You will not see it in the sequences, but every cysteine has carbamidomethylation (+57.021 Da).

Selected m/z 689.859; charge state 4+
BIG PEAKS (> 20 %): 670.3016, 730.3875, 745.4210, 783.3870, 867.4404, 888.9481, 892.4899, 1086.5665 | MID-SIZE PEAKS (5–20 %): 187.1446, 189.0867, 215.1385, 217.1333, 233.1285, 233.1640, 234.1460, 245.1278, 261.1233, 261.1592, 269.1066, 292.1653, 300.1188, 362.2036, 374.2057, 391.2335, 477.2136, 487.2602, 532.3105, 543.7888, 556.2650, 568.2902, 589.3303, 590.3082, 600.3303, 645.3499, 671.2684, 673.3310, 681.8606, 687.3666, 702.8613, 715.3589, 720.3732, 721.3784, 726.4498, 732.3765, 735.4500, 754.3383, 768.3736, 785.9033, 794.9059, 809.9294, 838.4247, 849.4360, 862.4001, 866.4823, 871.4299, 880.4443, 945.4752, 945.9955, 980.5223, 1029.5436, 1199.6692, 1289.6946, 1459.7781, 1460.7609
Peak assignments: 234.1460 y2; 362.2036 y4; 532.3105 y6; 589.3303 y7; 745.4210 y9; 892.4899 y10; 1029.5436 y11; 1086.5665 y12; 543.7888 y12++; 600.3303 y13++; 681.8606 y14++; 1459.7781 y15; 730.3875 y15++; 487.2602 y15+++; 794.9059 y16++; 838.4247 y17++; 888.9481 y18++; 292.1653 b2; 391.2335 b3; 720.3732 b6; 867.4404 b7; 980.5223 b8; 721.3784 y15-H2O++; 785.9033 y16-H2O++; 880.4443 y18-NH3++; 374.2057 b3-NH3; 849.4360 b7-H2O; 187.1446 int. IT-CO; 189.0867 int. TS; 215.1385 int. IT; 233.1285 int. PY-CO; 233.1640 int. FI-CO; 261.1233 int. PY; 261.1592 int. FI; 477.2136 int. PMTF; 568.2902 int. PYLGH; 715.3589 int. PYLGHF
Plausible peptides:
* YKVPMTFITSEPYLGHFGVGGIGASK, 0.99
Theoretical neutral mass: 2755.4044 Da
Bond coverage: 18 of 25
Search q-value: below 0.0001
Protein: Sulfide-quinone reductase (sqr, O67931)
Protein positions: 178-203
Precursor neutral mass: 2755.407 Da
Order not shown by the fragments: Y1-K2, P4-T6, G18-V19, G21-I22, G23-A24, S25-K26

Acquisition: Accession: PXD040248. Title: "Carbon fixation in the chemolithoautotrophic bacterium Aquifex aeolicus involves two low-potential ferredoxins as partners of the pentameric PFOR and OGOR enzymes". Sampled organism(s): Aquifex aeolicus. Sample conditions: strain: VF5; material: cells; medium: SME mineral medium with H2/CO2 and thiosulfate; time: late exponential phase; extract: soluble fraction. enzyme=trypsin. The instrument in this experiment was Q Exactive; ions were fragmented by HCD.